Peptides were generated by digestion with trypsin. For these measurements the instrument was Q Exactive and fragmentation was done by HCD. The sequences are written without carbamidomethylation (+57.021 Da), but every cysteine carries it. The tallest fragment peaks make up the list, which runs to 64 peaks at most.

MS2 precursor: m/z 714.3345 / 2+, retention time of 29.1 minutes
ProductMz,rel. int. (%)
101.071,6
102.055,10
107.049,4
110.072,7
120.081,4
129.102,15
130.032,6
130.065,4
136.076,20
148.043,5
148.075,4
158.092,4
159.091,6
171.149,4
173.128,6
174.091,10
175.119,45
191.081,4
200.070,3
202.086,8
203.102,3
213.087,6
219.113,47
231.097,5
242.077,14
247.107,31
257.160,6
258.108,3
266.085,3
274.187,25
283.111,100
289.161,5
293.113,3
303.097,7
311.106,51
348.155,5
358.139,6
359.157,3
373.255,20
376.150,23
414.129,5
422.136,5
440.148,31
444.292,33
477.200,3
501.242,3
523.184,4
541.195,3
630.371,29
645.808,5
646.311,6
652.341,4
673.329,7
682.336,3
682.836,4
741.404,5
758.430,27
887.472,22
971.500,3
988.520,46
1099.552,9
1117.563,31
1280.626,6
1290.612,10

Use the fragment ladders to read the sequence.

Taking the precursor at m/z 714.3345 with its charge of 2+, we get a neutral mass of 1426.654 Da.

With water plus a proton (19.018) as the starting point, the y ladder from the C-terminus reads:
y1 175.119: +156.101 = R
y2 274.187: +99.068 = V
y3 373.255: +99.068 = V
y4 444.292: +71.037 = A
y5 630.371: +186.079 = W
y6 758.430: +128.059 = Q
y7 887.472: +129.042 = E
y8 988.520: +101.048 = T
y9 1117.563: +129.043 = E
y10 1280.626: +163.063 = Y
Beyond the last y ion, up to the whole peptide (MH+): 147.04 = M(+15.99)

Reading the b ions from the N-terminus, with a proton (1.007) as the start:
b2 311.106: +310.099 = a gap that may be M(+15.99) + Y (this step gives no order)
b3 440.148: +129.042 = E
b4 541.195: +101.047 = T

Spectrum assigned to M(+15.99)YETEQWAVVR (calc. 1426.655 Da).

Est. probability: 99%
Fragment ions:
* 101.07 = Imm-Q
* 102.06 = Imm-E
* 136.08 = Imm-Y
* 158.09 = y1-NH3
* 159.09 = Imm-W
* 175.12 = y1
* 203.10 = internal ET-CO
* 213.09 = internal ET-H2O
* 231.10 = internal ET
* 247.11 = b2-CH4SO
* 257.16 = y2-NH3
* 258.11 = internal EQ
* 274.19 = y2
* 283.11 = a2
* 293.11 = internal YE
* 311.11 = b2
* 359.16 = internal TEQ
* 373.26 = y3
* 376.15 = b3-CH4SO
* 422.14 = b3-H2O
* 440.15 = b3
* 444.29 = y4
* 477.20 = b4-CH4SO
* 523.18 = b4-H2O
* 541.20 = b4
* 630.37 = y5
* 682.34 = prec-CH4SO 2+
* 682.84 = prec-CH4SO 2+ isotope
* 741.40 = y6-NH3
* 758.43 = y6
* 887.47 = y7
* 971.50 = y8-NH3
* 988.52 = y8
* 1099.55 = y9-H2O
* 1117.56 = y9
* 1280.63 = y10